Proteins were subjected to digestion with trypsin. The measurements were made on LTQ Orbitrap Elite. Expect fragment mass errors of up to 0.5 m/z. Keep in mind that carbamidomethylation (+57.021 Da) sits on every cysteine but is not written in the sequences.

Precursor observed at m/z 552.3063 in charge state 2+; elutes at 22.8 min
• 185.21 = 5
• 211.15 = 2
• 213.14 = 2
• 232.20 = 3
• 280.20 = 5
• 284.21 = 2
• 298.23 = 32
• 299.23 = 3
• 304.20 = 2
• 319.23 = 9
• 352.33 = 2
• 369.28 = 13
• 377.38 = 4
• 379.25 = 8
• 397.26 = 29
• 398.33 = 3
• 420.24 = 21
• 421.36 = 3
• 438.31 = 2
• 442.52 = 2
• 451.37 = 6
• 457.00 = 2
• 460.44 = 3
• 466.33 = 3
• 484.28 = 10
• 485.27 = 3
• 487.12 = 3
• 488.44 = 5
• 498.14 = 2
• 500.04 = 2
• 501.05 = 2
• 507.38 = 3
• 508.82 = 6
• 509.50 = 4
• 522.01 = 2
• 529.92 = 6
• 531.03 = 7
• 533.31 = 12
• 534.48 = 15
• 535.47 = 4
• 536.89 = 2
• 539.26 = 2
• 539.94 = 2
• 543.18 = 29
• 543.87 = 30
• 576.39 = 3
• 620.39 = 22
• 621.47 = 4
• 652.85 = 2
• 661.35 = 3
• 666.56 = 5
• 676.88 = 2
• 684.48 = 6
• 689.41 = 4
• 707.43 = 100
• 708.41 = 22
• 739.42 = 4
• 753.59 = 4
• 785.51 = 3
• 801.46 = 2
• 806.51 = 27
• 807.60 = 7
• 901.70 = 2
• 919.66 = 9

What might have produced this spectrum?
SPLVSSLTSGR
Assignment confidence: 0.99

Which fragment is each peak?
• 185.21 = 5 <b2+>
• 211.15 = 2 <?>
• 213.14 = 2 <?>
• 232.20 = 3 <y2+>
• 280.20 = 5 <b3-H2O+>
• 284.21 = 2 <?>
• 298.23 = 32 <b3+>
• 299.23 = 3 <?>
• 304.20 = 2 <?>
• 319.23 = 9 <y3+>
• 352.33 = 2 <?>
• 369.28 = 13 <a4+>
• 377.38 = 4 <?>
• 379.25 = 8 <b4-H2O+>
• 397.26 = 29 <b4+>
• 398.33 = 3 <b4+ 13C>
• 420.24 = 21 <y4+>
• 421.36 = 3 <y4+ 13C>
• 438.31 = 2 <?>
• 442.52 = 2 <?>
• 451.37 = 6 <?>
• 457.00 = 2 <?>
• 460.44 = 3 <?>
• 466.33 = 3 <b5-H2O+>
• 484.28 = 10 <b5+>
• 485.27 = 3 <b5+ 13C>
• 487.12 = 3 <?>
• 488.44 = 5 <?>
• 498.14 = 2 <?>
• 500.04 = 2 <?>
• 501.05 = 2 <?>
• 507.38 = 3 <?>
• 508.82 = 6 <y10++>
• 509.50 = 4 <?>
• 522.01 = 2 <?>
• 529.92 = 6 <?>
• 531.03 = 7 <?>
• 533.31 = 12 <y5+>
• 534.48 = 15 <?>
• 535.47 = 4 <?>
• 536.89 = 2 <?>
• 539.26 = 2 <?>
• 539.94 = 2 <?>
• 543.18 = 29 <p-H2O++>
• 543.87 = 30 <?>
• 576.39 = 3 <?>
• 620.39 = 22 <y6+>
• 621.47 = 4 <y6+ 13C>
• 652.85 = 2 <?>
• 661.35 = 3 <?>
• 666.56 = 5 <?>
• 676.88 = 2 <?>
• 684.48 = 6 <b7+>
• 689.41 = 4 <y7-H2O+>
• 707.43 = 100 <y7+>
• 708.41 = 22 <y7+ 13C>
• 739.42 = 4 <?>
• 753.59 = 4 <?>
• 785.51 = 3 <b8+>
• 801.46 = 2 <?>
• 806.51 = 27 <y8+>
• 807.60 = 7 <y8+ 13C>
• 901.70 = 2 <?>
• 919.66 = 9 <y9+>

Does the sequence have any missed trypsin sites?
There are none.

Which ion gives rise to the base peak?
The ion at m/z 707.43 is y7+, corresponding to the last 7 residues (SSLTSGR), charge 1+.